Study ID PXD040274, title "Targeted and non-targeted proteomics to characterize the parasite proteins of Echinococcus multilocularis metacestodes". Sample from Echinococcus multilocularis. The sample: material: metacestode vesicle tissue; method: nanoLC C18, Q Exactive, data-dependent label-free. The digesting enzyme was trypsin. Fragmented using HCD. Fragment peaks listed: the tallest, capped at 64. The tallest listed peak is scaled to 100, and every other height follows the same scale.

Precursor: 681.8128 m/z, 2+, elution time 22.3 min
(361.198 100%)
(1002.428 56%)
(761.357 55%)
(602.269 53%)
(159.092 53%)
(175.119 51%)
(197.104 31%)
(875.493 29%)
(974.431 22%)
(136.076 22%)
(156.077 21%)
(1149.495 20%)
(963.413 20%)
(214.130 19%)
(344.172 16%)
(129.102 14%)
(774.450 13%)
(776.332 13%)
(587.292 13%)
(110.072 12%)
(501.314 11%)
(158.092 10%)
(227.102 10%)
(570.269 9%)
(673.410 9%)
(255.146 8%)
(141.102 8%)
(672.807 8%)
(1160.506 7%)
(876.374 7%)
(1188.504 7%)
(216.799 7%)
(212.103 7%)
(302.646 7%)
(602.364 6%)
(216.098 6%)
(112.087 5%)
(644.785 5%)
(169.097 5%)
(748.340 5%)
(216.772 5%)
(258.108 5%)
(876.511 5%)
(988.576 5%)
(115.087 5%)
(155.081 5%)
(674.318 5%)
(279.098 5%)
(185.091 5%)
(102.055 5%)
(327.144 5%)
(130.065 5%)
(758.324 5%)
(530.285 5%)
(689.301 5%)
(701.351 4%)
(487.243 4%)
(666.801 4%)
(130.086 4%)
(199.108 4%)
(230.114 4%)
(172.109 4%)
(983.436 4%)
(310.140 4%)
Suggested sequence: GRWSDSSPEWR (0.99)
Bonds covered: 8 of 10; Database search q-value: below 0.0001; From protein: Calpain A (EmuJ_000911200, A0A068Y9K5); Position in protein: 362-372; Taxon: Echinococcus multilocularis; Residues whose order the peaks leave open: G1-R2, P8-E9
Marked peaks: {"y2": 361.20, "b9": 1002.43, "y6": 761.36, "b5": 602.27, "imm(W)": 159.09, "y1": 175.12, "b2-NH3": 197.10, "a9": 974.43, "y9": 1149.50, "y8": 963.41, "b2": 214.13, "y2-NH3": 344.17, "b7": 776.33, "y4": 587.29, "y1-NH3": 158.09, "PE internal": 227.10, "y4-NH3": 570.27, "precursor-H2O++": 672.81, "a10": 1160.51, "y7": 876.37, "b10": 1188.50, "imm(R-NH3)": 112.09, "y10-NH3++": 644.79, "a7": 748.34, "y5": 674.32, "SP internal": 185.09, "imm(E)": 102.06, "b7-H2O": 758.32, "b6": 689.30, "b4": 487.24, "PE-CO internal": 199.11}
Likely co-fragmented peptide: APETNVEGANAITTATPTKR (3+, m/z 681.36): b2 169.10, y4 501.31, y5 602.36, y7 774.45, y8 875.49, b10 983.44, y9 988.58